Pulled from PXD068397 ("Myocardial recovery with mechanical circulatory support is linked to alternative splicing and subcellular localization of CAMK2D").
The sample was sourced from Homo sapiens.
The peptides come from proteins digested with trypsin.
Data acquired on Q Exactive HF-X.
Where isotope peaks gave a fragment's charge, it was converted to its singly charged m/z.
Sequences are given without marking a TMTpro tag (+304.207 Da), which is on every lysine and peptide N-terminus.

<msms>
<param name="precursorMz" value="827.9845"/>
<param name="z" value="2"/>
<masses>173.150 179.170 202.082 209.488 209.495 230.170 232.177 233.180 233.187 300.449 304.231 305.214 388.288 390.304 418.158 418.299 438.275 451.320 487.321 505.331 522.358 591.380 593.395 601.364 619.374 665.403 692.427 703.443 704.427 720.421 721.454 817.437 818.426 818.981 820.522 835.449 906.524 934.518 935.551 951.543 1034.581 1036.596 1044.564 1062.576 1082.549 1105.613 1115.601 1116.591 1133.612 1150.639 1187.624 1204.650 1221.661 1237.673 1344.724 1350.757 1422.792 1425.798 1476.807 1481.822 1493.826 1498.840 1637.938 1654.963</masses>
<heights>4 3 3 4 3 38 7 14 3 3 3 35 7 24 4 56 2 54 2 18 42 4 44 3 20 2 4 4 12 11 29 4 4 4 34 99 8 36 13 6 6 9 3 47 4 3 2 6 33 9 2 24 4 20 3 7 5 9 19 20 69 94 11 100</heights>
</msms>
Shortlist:
  LSNTDVQAAK [very high]
Chemical formula: C59[13C]14H125N15[15N]4O23
Monoisotopic mass: 1653.9547 Da
Bonds covered: 9 of 9
Taxon: Homo sapiens
Order not fixed by the main ion series: none
Peak identities:
1654.96	precursor
835.45	b5
418.30	b1
451.32	y1
1062.58	b7
593.40	y3
522.36	y2
934.52	b6
305.21	intact tag
820.52	y5
1133.61	b8
721.45	y4
390.30	a1
1204.65	b9
1237.67	y9
619.37	b3
505.33	b2
935.55	y6
704.43	y4-NH3
720.42	b4
1036.60	y7
1150.64	y8
906.52	a6
1034.58	a7
1116.59	b8-NH3
591.38	a3
418.16	SNTD internal
703.44	y4-H2O
692.43	a4
818.98	precursor-H2O++
818.43	b5-NH3
817.44	b5-H2O
1044.56	b7-H2O
1105.61	a8
601.36	b3-H2O
202.08	SN internal
487.32	b2-H2O
1115.60	b8-H2O
1187.62	b9-NH3